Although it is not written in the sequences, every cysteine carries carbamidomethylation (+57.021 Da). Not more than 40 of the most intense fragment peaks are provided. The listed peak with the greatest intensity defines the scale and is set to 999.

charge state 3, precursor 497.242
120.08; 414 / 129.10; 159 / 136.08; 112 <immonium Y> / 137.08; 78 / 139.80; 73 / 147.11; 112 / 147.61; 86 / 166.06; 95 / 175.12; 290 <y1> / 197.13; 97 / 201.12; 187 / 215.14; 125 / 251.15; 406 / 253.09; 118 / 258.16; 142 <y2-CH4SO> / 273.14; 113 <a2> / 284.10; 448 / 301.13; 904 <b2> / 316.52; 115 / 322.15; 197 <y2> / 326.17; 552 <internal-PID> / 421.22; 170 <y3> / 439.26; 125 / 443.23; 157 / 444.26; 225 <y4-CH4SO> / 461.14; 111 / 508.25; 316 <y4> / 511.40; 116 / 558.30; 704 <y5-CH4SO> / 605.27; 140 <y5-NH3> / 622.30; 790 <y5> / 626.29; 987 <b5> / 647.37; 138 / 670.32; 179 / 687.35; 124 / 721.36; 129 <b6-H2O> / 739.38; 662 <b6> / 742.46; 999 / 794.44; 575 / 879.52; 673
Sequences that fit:
1) YHPIDIENSVM[Oxidation]R - 99%
Modified residues: oxidation on M11 | Chemical formula: C64H100N18O21S | Matched intensity: 53%

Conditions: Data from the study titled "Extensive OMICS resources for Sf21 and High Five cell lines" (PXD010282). Species listed for the study: Spodoptera frugiperda and Trichoplusia ni. Experimental condition: strain: High Five; material: cells; extract: tryptic peptides, high pH reversed-phase prefractionated; method: MaxQuant Andromeda peak list, HCD FTMS. Protease used: trypsin. Fragments with a clear isotope pattern were recalculated as singly charged ions.